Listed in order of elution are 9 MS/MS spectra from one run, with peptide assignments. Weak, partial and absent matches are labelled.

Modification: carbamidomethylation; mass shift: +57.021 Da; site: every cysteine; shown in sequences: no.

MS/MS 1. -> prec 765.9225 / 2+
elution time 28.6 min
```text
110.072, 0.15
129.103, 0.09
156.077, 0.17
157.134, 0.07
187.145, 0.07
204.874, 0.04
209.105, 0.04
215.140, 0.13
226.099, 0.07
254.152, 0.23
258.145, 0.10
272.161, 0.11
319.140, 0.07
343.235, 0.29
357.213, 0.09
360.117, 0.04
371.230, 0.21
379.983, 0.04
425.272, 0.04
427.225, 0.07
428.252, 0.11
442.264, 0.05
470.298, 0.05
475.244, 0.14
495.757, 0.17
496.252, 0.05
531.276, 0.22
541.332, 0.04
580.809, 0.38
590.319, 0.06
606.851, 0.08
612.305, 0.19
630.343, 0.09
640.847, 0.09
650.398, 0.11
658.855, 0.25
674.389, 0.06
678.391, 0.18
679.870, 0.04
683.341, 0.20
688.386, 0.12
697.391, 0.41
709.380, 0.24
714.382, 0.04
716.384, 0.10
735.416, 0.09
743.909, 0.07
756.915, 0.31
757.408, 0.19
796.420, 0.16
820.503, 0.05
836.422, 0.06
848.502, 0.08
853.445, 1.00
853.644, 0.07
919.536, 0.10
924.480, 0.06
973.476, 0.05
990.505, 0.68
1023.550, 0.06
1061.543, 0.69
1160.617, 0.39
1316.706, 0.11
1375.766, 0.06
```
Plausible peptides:
* LTGVVAHGLAHRYH | 0.99
Cleavages seen: 13 of 13 | Source protein: Hemoglobin subunit beta-1-like (LOC110078124, A0A6J0TGC1) | Location: 134-147 | Measured neutral mass: 1529.830 Da
What each peak is: y1 at 156.077, y2 at 319.140, y3 at 475.244, y4 at 612.305, y5 at 683.341, y6 at 796.420, y7 at 853.445, y7^2+ at 427.225, y8 at 990.505, y8^2+ at 495.757, y9 at 1061.543, y9^2+ at 531.276, y10 at 1160.617, y10^2+ at 580.809, y11^2+ at 630.343, y12 at 1316.706, y12^2+ at 658.855, y13^2+ at 709.380, b2 at 215.140, b3 at 272.161, b4 at 371.230, b5 at 470.298, b6 at 541.332, b7 at 678.391, b8 at 735.416, b9 at 848.502, b10 at 919.536, b12^2+ at 606.851, b13 at 1375.766, b13^2+ at 688.386, y7-NH3 at 836.422, y8-NH3 at 973.476, b3-H2O at 254.152, b13-NH3^2+ at 679.870, a2 at 187.145, a4 at 343.235, a7 at 650.398, a9 at 820.503, precursor-H2O^2+ at 756.915, precursor-NH3^2+ at 757.408, int. AH at 209.105, int. TGV at 258.145, int. TGVV at 357.213, imm H at 110.072

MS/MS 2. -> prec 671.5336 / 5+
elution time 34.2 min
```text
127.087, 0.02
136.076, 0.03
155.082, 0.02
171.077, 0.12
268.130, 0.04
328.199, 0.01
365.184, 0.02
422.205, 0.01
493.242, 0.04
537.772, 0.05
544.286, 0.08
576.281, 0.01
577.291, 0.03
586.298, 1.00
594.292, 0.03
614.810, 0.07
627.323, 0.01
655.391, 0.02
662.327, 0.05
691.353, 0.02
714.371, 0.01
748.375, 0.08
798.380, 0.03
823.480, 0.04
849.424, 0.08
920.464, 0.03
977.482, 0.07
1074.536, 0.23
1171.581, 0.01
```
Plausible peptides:
* RSPGQTYTSAPASHGPAPYPGYSEAPAPASKPR | 0.60
Measured neutral mass: 3352.632 Da
What each peak is: y6 at 655.391, y6^2+ at 328.199, y8 at 823.480, y14^2+ at 714.371, b6 at 627.323, b16^2+ at 798.380, imm Y at 136.076

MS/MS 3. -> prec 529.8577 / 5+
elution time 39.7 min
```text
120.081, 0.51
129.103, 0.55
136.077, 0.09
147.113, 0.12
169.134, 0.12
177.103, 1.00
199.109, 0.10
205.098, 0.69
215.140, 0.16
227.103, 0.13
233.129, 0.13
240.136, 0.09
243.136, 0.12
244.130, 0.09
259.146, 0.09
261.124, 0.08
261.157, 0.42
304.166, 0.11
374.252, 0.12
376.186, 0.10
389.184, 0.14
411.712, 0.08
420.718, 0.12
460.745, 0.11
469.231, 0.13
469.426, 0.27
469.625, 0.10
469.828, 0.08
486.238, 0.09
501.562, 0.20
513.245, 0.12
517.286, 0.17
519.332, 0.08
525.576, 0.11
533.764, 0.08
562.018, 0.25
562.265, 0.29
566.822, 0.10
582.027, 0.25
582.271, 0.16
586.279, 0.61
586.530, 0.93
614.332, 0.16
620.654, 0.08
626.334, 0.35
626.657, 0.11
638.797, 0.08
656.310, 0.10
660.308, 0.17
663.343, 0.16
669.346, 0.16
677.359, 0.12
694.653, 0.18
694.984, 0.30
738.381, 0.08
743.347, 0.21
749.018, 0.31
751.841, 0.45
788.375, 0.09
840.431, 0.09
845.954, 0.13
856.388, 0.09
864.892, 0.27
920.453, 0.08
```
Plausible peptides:
* GFVPPYQKPEPEEACKQFHDNK | 0.99
Cleavages seen: 12 of 21 | Source protein: Alpha-fetoprotein-like (LOC110089918, A0A6J0V7Y0) | Location: 137-158 | Measured neutral mass: 2644.252 Da
What each peak is: y1 at 147.113, y2 at 261.157, y3 at 376.186, y4 at 513.245, y5 at 660.308, y6 at 788.375, y10^2+ at 638.797, y12^2+ at 751.841, y12^3+ at 501.562, y14^2+ at 864.892, y18^3+ at 749.018, b2 at 205.098, b3 at 304.166, y1-H2O at 129.103, y2-NH3 at 244.130, b15-H2O^2+ at 856.388, b16-H2O^2+ at 920.453, a2 at 177.103, int. PYQ at 389.184, int. PPYQ at 486.238, int. PPYQK at 614.332, imm F at 120.081, imm Y at 136.077

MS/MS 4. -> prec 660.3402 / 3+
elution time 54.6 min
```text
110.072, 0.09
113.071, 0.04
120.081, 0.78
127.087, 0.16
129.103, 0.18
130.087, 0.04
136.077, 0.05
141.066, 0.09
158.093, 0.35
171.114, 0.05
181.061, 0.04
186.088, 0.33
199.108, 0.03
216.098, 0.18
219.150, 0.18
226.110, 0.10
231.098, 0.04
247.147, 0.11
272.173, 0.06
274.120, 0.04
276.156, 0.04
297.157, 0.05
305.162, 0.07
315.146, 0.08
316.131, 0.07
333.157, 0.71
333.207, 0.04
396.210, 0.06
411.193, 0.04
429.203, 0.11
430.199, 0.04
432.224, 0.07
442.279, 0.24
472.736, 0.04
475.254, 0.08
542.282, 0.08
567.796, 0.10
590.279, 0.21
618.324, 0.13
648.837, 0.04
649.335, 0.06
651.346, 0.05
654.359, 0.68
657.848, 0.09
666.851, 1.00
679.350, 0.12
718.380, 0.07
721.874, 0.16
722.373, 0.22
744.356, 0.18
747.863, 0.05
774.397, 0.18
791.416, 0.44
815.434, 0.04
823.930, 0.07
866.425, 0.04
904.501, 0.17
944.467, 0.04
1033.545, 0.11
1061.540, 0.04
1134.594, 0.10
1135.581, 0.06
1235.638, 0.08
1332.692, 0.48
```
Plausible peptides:
* NAFVSQPTTEIHPDGLPR | 0.99
Cleavages seen: 12 of 17 | Source protein: Collagen alpha-1(XII) chain isoform X1 (COL12A1, A0ABM5GDJ7) | Location: 2562-2579 | Measured neutral mass: 1977.999 Da
What each peak is: y2 at 272.173, y4 at 442.279, y6 at 654.359, y7 at 791.416, y7^2+ at 396.210, y8 at 904.501, y9 at 1033.545, y10 at 1134.594, y10^2+ at 567.796, y11 at 1235.638, y11^2+ at 618.324, y12 at 1332.692, y12^2+ at 666.851, y14^2+ at 774.397, y15^2+ at 823.930, b2 at 186.088, b3 at 333.157, b4 at 432.224, y12-H2O^2+ at 657.848, y13-H2O^2+ at 721.874, y13-NH3^2+ at 722.373, b3-H2O at 315.146, b3-NH3 at 316.131, a2 at 158.093, a3 at 305.162, int. GL at 171.114, int. PT at 199.108, int. SQ at 216.098, int. FV-CO at 219.150, int. TE at 231.098, int. FV at 247.147, int. PTTEI at 542.282, imm H at 110.072, imm F at 120.081

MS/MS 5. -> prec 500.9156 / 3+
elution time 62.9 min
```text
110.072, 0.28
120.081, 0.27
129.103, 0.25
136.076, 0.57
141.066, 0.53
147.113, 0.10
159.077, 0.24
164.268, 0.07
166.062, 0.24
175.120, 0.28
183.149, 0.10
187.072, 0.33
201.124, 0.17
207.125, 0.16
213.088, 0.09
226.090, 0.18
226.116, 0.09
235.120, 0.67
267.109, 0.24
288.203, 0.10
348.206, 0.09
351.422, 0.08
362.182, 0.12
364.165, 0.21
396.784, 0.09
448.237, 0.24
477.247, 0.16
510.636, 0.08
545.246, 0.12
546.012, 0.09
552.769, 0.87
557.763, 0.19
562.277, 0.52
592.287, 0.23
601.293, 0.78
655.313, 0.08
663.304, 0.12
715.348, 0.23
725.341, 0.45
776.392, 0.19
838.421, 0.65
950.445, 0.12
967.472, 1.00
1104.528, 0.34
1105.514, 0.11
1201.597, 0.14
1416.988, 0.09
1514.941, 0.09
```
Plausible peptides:
* ADLPHELYNCLR | 0.99
Cleavages seen: 11 of 11 | Source protein: Lumican (LUM, A0A6J0SDF2) | Location: 330-341 | Measured neutral mass: 1499.725 Da
What each peak is: y1 at 175.120, y2 at 288.203, y3 at 448.237, y4 at 562.277, y5 at 725.341, y6 at 838.421, y7 at 967.472, y8 at 1104.528, y8^2+ at 552.769, y9 at 1201.597, y9^2+ at 601.293, y11^2+ at 715.348, b2 at 187.072, b6 at 663.304, b7 at 776.392, y4-NH3 at 545.246, y7-NH3 at 950.445, y9-H2O^2+ at 592.287, a2 at 159.077, int. PH-CO at 207.125, int. PH at 235.120, int. HE at 267.109, int. LPH at 348.206, int. PHE at 364.165, int. LPHE at 477.247, imm H at 110.072, imm Y at 136.076

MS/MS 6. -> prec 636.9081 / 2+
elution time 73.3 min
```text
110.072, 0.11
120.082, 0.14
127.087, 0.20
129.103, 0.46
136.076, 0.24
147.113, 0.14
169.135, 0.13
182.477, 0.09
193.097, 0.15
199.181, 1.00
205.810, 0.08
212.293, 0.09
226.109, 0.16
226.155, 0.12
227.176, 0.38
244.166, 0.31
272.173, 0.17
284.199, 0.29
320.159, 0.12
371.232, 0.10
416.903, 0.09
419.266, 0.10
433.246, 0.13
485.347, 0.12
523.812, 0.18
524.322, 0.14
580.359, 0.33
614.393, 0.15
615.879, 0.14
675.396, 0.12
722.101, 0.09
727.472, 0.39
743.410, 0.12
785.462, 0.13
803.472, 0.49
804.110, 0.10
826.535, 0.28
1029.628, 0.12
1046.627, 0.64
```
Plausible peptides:
* ILGYVLEKLPK | 0.90
Cleavages seen: 9 of 10 | Source protein: Titin (TTN, A0ABM5EUM0) | Location: 16683-16693 | Measured neutral mass: 1271.802 Da
What each peak is: y1 at 147.113, y2 at 244.166, y4 at 485.347, y5 at 614.393, y6 at 727.472, y7 at 826.535, y9 at 1046.627, y9^2+ at 523.812, y10^2+ at 580.359, b2 at 227.176, b3 at 284.199, b9 at 1029.628, y1-H2O at 129.103, y2-H2O at 226.155, a2 at 199.181, int. GYV at 320.159, int. LEK at 371.232, int. LGYV at 433.246, imm Y at 136.076

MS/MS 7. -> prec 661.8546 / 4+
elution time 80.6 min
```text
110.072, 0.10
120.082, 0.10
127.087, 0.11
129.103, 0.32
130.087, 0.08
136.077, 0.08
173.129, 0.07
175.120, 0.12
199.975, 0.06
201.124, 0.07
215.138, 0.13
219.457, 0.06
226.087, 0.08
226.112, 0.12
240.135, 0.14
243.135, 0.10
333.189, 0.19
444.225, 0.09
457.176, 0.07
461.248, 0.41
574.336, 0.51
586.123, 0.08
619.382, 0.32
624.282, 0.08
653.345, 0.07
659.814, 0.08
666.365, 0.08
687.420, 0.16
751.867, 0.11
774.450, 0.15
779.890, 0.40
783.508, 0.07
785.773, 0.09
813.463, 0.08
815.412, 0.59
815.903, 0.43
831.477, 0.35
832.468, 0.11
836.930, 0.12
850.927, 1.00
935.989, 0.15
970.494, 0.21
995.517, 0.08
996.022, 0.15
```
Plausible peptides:
* VVLHYYQRPSEADAALGSLLQSAR | 0.90
Cleavages seen: 10 of 23 | Source protein: phosphoribosylformylglycinamidine synthase (PFAS, A0ABM5EIX1) | Location: 2-25 | Measured neutral mass: 2643.389 Da
What each peak is: y1 at 175.120, y3 at 333.189, y4 at 461.248, y5 at 574.336, y6 at 687.420, y7 at 774.450, y8 at 831.477, b13^2+ at 779.890, b14^2+ at 815.412, b15^2+ at 850.927, b17^2+ at 935.989, y4-NH3 at 444.225, y8-H2O at 813.463, b18-H2O^2+ at 970.494, int. SL-CO at 173.129, int. SL at 201.124, imm H at 110.072, imm Y at 136.077

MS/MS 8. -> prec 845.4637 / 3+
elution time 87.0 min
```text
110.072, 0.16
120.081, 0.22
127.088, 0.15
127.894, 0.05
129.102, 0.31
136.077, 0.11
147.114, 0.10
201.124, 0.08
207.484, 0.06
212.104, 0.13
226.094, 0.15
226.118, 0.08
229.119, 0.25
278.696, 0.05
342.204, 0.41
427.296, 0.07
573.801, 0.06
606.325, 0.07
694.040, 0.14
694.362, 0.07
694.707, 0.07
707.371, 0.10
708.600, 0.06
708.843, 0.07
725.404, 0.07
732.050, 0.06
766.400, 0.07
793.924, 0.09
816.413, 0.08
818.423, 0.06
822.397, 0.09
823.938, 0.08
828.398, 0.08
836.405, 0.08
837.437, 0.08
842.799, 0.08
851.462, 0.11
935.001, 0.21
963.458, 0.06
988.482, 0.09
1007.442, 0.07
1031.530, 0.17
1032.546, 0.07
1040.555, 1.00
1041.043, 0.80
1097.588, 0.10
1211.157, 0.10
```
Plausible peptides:
* IDIIPNPHDRTLTLIDTGIGMTK | 0.90
Cleavages seen: 9 of 22 | Source protein: Heat shock protein HSP 90-beta (HSP90AB1, A0ABM5FQZ9) | Location: 75-97 | Measured neutral mass: 2533.369 Da
What each peak is: y1 at 147.114, y6 at 606.325, y7 at 707.371, y8 at 822.397, y17^2+ at 935.001, y19^2+ at 1040.555, y22^2+ at 1211.157, b2 at 229.119, b3 at 342.204, y1-H2O at 129.102, y10-NH3 at 1031.530, a2 at 201.124, int. PN at 212.104, imm H at 110.072

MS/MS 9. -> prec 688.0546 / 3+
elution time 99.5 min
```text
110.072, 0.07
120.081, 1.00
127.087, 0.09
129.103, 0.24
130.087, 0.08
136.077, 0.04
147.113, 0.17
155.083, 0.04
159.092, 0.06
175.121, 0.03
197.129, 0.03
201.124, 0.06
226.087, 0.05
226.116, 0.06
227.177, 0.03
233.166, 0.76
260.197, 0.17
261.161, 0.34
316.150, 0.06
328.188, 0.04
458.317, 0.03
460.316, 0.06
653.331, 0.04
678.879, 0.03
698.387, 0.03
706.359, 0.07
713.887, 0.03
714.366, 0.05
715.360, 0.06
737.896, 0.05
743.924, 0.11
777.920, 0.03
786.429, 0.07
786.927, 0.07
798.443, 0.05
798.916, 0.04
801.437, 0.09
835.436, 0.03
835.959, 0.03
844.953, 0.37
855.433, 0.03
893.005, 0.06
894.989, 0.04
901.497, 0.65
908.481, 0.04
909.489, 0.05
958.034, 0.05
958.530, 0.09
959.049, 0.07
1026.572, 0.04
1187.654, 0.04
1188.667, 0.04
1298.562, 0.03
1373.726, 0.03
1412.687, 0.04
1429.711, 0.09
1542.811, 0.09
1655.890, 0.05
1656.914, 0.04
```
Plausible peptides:
* FLLSDLWSNRELQSILK | 0.99
Cleavages seen: 11 of 16 | Source protein: Plakophilin-1 (PKP1, A0A6J0SNS3) | Location: 699-715 | Measured neutral mass: 2061.142 Da
What each peak is: y1 at 147.113, y2 at 260.197, y4 at 460.316, y10 at 1187.654, y11 at 1373.726, y12^2+ at 743.924, y13^2+ at 801.437, y14^2+ at 844.953, y15^2+ at 901.497, y16^2+ at 958.034, b2 at 261.161, b12^2+ at 737.896, b16^2+ at 958.530, y1-H2O at 129.103, y1-NH3 at 130.087, y11-NH3^2+ at 678.879, y14-H2O^2+ at 835.959, a2 at 233.166, int. LS at 201.124, int. LL at 227.177, int. LSD at 316.150, imm F at 120.081, imm W at 159.092, y10 iso1 at 1188.667

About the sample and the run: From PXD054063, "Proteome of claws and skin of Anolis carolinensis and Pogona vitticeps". Species listed for the study: Anolis carolinensis and Pogona vitticeps. Sample conditions: material: back skin. For digestion, trypsin was used. Recorded with HCD fragmentation (instrument: Orbitrap Exploris 480).